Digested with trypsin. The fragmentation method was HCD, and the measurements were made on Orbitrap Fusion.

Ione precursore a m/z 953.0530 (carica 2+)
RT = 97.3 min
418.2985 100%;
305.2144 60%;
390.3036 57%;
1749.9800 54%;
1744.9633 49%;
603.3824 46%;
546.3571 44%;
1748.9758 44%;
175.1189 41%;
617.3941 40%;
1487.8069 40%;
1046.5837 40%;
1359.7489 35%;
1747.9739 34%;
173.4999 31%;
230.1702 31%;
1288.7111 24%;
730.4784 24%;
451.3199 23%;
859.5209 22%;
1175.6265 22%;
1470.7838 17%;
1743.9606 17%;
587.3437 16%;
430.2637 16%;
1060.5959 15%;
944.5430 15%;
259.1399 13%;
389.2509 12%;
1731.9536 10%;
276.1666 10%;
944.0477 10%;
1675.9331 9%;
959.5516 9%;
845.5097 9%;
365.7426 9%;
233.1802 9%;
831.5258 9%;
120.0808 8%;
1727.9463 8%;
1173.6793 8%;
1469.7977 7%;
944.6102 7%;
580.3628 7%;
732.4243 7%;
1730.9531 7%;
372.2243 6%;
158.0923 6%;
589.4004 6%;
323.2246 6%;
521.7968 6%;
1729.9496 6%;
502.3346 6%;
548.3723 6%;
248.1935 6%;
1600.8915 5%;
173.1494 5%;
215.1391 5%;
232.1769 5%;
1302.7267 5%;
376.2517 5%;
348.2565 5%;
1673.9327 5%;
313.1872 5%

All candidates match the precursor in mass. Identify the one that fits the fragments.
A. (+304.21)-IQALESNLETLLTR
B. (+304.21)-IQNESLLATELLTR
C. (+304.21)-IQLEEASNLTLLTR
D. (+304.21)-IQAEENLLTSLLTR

(A)
Matched b and y ions: 21 for A, 11 for B, 11 for C and 11 for D.

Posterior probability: 99%
Identified fragments: y1-NH3 at 158.0923; y1 at 175.1189; int. TL at 215.1391; y2-NH3 at 259.1399; y2 at 276.1666; intact tag at 305.2144; int. QAL at 313.1872; y3-NH3 at 372.2243; y3 at 389.2509; a1 at 390.3036; b1 at 418.2985; y4 at 502.3346; b2 at 546.3571; a3 at 589.4004; y5 at 603.3824; b3 at 617.3941; b4 at 730.4784; y6 at 732.4243; a5 at 831.5258; y7 at 845.5097; b5 at 859.5209; p-H2O++ at 944.0477; p-NH3++ at 944.5430; y8 at 959.5516; y9 at 1046.5837; b7 at 1060.5959; b8 at 1173.6793; y10 at 1175.6265; y11 at 1288.7111; b9 at 1302.7267; y12 at 1359.7489; y13-H2O at 1469.7977; y13-NH3 at 1470.7838; y13 at 1487.8069